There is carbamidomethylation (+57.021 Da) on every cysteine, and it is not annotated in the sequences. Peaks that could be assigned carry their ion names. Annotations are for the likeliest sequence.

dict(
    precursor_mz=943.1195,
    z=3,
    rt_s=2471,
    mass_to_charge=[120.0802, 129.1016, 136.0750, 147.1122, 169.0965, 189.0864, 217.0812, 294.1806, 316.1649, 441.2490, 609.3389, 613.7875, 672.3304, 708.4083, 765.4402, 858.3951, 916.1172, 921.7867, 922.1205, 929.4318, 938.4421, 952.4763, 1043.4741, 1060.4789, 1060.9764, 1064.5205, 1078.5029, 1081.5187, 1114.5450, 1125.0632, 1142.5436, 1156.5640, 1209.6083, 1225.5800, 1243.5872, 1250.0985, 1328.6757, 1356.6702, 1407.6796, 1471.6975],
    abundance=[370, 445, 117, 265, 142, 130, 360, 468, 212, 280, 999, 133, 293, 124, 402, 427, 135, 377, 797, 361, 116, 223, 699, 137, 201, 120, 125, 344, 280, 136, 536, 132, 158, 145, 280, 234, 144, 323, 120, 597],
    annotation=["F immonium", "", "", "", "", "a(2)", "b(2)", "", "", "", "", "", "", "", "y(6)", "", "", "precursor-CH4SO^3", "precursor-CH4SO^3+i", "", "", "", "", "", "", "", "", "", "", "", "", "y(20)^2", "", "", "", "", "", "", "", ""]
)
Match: SELGEGEANVTLDM[+15.9949]KEDEVPAFFKR
Certainty: 0.60

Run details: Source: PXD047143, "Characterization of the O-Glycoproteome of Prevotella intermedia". Organism of origin: Prevotella intermedia ATCC 25611 = DSM 20706. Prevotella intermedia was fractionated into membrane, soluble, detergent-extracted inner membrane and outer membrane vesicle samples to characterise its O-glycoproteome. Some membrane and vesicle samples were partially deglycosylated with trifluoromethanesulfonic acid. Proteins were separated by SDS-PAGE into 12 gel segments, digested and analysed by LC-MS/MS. Sample conditions: strain: ATCC 25611. Protein cleavage by trypsin. Data acquired on Orbitrap Fusion Lumos.